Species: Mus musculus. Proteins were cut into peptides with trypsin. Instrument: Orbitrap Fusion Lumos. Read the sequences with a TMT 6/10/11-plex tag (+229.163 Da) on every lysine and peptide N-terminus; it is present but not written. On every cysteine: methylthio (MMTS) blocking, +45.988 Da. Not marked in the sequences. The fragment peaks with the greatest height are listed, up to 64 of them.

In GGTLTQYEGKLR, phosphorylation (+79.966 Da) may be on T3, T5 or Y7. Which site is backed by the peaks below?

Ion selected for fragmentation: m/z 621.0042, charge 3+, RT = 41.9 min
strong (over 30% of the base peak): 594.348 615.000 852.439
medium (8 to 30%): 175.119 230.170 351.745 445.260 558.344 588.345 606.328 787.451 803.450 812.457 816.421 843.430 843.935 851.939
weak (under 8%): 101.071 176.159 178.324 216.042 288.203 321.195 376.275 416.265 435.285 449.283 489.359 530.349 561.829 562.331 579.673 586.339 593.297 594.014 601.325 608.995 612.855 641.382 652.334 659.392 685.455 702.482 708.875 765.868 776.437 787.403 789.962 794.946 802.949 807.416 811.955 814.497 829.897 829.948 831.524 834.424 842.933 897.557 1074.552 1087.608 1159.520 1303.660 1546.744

The assignment to Y7 agrees with b5 at 659.392, b6 at 787.451 and y6 at 1074.552, while the assignment to T5 does not. Y7, not T3, is consistent with b3 at 445.260, b4 at 558.344 and b6 at 787.451. The position is Y7, as in GGTLTQY[Phospho]EGKLR.

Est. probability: 99%
Interpreted peaks: p-18^3 (615.00) | p-98^3 (588.35) | y4^2 (351.75) | cleaved tag (230.17) | b4 (558.34) | y1 (175.12) | b3 (445.26) | b6 (787.45) | b5 (659.39) | b10^2 (787.40) | y4-17 (685.46) | y8^2 (652.33) | y2 (288.20) | b5-18 (641.38) | b8 (1159.52) | y4 (702.48) | imm. Y(ph) (216.04) | a4 (530.35) | y5-17 (814.50) | y9^2 (708.88) | y6 (1074.55) | y7-17^2 (593.30) | y5 (831.52) | y5^2 (416.27) | y8 (1303.66) | imm. Q (101.07)